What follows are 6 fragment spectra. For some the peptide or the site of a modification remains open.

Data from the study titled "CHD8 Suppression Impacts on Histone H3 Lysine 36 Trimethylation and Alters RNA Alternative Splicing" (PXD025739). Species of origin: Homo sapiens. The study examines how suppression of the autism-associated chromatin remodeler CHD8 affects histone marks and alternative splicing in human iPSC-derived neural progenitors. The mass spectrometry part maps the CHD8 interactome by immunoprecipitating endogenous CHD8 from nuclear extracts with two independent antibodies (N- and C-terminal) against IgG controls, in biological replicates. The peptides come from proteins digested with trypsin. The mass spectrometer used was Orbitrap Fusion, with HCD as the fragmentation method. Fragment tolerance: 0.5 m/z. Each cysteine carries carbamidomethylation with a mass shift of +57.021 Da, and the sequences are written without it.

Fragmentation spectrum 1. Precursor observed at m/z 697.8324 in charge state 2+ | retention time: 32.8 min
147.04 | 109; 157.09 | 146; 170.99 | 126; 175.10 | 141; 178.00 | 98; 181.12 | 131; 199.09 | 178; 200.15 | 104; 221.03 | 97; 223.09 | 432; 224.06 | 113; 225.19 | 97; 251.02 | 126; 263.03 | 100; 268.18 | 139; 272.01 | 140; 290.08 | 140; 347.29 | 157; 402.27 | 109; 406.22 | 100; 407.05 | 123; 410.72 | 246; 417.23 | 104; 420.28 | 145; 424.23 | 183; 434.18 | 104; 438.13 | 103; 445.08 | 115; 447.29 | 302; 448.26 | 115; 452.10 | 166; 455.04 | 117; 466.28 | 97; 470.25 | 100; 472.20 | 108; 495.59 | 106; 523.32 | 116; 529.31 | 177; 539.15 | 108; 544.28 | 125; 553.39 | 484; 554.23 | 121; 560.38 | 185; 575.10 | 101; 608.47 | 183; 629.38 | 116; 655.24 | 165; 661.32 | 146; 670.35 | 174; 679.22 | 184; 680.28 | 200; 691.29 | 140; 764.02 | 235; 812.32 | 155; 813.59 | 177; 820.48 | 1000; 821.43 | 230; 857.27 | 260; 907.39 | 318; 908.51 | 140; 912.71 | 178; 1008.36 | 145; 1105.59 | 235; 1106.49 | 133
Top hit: SSDPTSPYISANR
Match confidence: 99%
Alternatives: nothing close
Modified residues: none
Intensity explained: 36%
Protein match: Isoform 6 of Protein phosphatase 1 regulatory subunit 12B (PPP1R12B, O60237-6)
Measured neutral mass: 1393.650 Da
Peaks accounted for:
mz,ion
147.04,a2
157.09,b2-H2O
175.10,b2 or y1
290.08,b3
410.72,y7++
447.29,y4
448.26,y4 iso1
470.25,b5-H2O
553.39,y10++
560.38,y5
820.48,y7
821.43,y7 iso1
907.39,y8
908.51,y8 iso1
1105.59,y10

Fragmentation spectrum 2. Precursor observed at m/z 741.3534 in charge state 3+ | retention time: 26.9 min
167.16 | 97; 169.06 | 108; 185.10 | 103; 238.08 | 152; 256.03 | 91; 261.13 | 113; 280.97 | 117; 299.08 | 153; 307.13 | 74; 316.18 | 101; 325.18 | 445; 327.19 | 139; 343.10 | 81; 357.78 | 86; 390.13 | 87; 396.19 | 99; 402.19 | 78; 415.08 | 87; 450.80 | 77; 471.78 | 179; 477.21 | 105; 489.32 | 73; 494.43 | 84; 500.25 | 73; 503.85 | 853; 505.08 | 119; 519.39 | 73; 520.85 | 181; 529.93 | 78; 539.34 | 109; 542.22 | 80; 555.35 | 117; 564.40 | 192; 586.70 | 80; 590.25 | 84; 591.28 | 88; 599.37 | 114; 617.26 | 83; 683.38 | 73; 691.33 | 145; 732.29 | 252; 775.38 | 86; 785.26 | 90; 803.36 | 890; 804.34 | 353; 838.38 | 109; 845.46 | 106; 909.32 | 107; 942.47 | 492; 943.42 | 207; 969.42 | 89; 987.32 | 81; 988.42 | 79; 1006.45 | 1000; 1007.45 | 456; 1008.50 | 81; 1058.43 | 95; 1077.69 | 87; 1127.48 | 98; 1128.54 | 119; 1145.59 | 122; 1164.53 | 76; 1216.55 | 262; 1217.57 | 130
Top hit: KSTCPSAAPSASAPAM(+15.99)TTVENK
Match confidence: 99%
Alternatives: nothing close
Modified residues: oxidation on M16
Intensity explained: 62%
Protein match: Cytospin-A (SPECC1L, Q69YQ0)
Measured neutral mass: 2221.038 Da
Peaks accounted for:
mz,ion
261.13,y2
299.08,b3-H2O
390.13,y3
402.19,b8++
450.80,b9++
477.21,b4
489.32,y4
494.43,b10++
503.85,y9++
520.85,b11-H2O++
529.93,b11++
539.34,y10++
564.40,b12-H2O++
590.25,y5
691.33,y6
732.29,b7
775.38,a8
785.26,b8-H2O
803.36,b8
804.34,b8 iso1
838.38,y7
909.32,y8
969.42,b10-H2O
987.32,b10
1006.45,y9
1007.45,y9 iso1
1058.43,b11
1127.48,b12-H2O
1145.59,b12
1164.53,y11
1216.55,b13
1217.57,b13 iso1

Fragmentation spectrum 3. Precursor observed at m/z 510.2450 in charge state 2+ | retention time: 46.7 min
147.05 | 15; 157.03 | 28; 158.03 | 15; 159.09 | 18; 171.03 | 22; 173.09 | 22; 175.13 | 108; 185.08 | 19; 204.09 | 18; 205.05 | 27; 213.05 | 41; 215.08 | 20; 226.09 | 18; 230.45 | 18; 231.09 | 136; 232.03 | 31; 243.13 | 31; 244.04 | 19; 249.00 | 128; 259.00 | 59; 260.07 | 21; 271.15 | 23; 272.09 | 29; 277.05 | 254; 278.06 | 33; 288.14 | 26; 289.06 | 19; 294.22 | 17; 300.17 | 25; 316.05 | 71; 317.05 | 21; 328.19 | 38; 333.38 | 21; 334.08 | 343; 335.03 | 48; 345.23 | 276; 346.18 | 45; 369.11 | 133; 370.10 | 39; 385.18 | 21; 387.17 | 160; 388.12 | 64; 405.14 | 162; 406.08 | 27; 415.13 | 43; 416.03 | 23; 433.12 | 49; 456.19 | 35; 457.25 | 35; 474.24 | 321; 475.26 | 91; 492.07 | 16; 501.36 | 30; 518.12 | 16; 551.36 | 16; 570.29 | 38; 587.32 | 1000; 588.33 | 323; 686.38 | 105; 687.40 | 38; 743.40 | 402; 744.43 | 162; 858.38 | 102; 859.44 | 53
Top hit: TETTMSPPR
Match confidence: 99%
Alternatives: nothing close
Modified residues: none
Intensity explained: 39%
Protein match: Zinc finger protein 646 (ZNF646, O15015)
Measured neutral mass: 1018.475 Da
Peaks accounted for:
mz,ion
157.03,y1-H2O
175.13,y1
213.05,b2-H2O
231.09,b2
272.09,y2
369.11,y3
370.10,y3 iso1
405.14,a4
415.13,b4-H2O
433.12,b4
456.19,y4
501.36,precursor-H2O++
570.29,y5-NH3
587.32,y5
588.33,y5 iso1

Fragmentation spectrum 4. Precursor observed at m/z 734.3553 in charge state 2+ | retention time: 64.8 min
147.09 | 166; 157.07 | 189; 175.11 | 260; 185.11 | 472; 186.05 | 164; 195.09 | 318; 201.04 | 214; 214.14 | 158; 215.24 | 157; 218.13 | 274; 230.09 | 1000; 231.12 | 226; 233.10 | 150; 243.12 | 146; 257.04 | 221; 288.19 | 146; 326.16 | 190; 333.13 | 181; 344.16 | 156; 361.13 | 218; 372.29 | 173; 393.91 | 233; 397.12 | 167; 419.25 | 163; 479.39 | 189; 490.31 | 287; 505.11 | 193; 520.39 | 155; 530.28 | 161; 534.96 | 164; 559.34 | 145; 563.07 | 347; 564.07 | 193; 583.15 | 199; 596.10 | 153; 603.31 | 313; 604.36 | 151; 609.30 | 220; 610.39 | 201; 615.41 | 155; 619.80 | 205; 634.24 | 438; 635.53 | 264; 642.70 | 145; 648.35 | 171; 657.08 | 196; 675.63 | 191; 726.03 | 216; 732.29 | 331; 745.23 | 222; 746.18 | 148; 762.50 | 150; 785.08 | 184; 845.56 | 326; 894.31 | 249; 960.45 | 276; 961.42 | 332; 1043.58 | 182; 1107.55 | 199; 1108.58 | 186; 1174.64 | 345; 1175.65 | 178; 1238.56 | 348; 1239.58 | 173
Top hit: TQMM(+15.99)DLELAMLR
Match confidence: 99%
Alternatives: nothing close
Modified residues: oxidation on M4
Intensity explained: 36%
Protein match: Protein ITPRID2 (ITPRID2, P28290)
Measured neutral mass: 1466.696 Da
Peaks accounted for:
mz,ion
157.07,y1-H2O
175.11,y1
230.09,b2
288.19,y2
333.13,a3
344.16,b3-NH3
361.13,b3
419.25,y3
490.31,y4
603.31,y5
604.36,y5 iso1
619.80,y10++
732.29,y6
845.56,y7
960.45,y8 or b8-H2O
961.42,b8-NH3
1107.55,y9
1238.56,y10
1239.58,y10 iso1

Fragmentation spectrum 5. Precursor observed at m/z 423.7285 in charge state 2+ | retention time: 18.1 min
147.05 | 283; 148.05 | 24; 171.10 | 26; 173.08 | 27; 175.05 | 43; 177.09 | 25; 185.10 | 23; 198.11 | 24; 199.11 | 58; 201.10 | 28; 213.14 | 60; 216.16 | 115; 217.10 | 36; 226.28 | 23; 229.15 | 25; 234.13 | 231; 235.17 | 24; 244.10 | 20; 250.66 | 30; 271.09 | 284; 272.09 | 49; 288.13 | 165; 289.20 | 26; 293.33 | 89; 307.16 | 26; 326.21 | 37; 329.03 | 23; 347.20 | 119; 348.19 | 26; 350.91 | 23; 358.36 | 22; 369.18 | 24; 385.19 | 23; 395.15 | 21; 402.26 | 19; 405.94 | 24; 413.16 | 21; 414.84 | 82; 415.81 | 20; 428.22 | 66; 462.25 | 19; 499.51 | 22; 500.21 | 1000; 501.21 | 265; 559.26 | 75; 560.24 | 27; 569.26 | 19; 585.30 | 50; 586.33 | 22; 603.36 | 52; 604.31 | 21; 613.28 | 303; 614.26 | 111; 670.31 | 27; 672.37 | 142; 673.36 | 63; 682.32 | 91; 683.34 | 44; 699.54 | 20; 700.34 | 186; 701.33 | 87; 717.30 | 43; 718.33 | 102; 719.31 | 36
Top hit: MRPDLSK
Match confidence: 99%
Alternatives: nothing close
Modified residues: none
Intensity explained: 71%
Protein match: Chromodomain-helicase-DNA-binding protein 8 (CHD8, Q9HCK8)
Measured neutral mass: 845.442 Da
Peaks accounted for:
mz,ion
147.05,y1
216.16,y2-H2O
234.13,y2
271.09,b2-NH3
288.13,b2
347.20,y3
385.19,b3
414.84,precursor-H2O++
462.25,y4
500.21,b4
501.21,b4 iso1
559.26,y5
560.24,y5 iso1
585.30,a5
613.28,b5
614.26,b5 iso1
672.37,a6
682.32,b6-H2O
700.34,b6
701.33,b6 iso1

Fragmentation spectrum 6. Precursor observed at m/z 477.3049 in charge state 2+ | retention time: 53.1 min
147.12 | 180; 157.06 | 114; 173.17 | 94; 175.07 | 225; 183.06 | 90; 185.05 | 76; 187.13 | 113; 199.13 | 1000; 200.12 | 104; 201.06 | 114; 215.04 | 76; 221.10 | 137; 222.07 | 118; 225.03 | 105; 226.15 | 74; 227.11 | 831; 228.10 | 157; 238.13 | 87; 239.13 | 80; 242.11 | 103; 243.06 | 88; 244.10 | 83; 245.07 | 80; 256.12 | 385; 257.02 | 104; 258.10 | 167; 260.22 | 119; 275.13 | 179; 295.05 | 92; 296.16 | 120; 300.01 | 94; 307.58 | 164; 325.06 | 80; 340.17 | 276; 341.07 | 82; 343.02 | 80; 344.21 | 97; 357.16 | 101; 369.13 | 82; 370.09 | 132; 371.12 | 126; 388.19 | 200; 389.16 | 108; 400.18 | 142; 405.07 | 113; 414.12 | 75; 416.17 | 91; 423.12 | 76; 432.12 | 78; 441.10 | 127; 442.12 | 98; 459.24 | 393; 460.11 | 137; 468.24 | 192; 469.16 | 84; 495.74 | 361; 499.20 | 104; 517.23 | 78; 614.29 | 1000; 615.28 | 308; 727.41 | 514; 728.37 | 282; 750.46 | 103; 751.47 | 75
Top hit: IIIPEIQK
Match confidence: 60%
Alternatives: nothing close
Measured neutral mass: 952.595 Da
Peaks accounted for:
mz,ion
147.12,y1
199.13,a2
227.11,b2
258.10,y2-NH3
275.13,y2
307.58,y5++
340.17,b3
388.19,y3
468.24,precursor-H2O++
499.20,y4-H2O
517.23,y4
614.29,y5
615.28,y5 iso1
727.41,y6
728.37,y6 iso1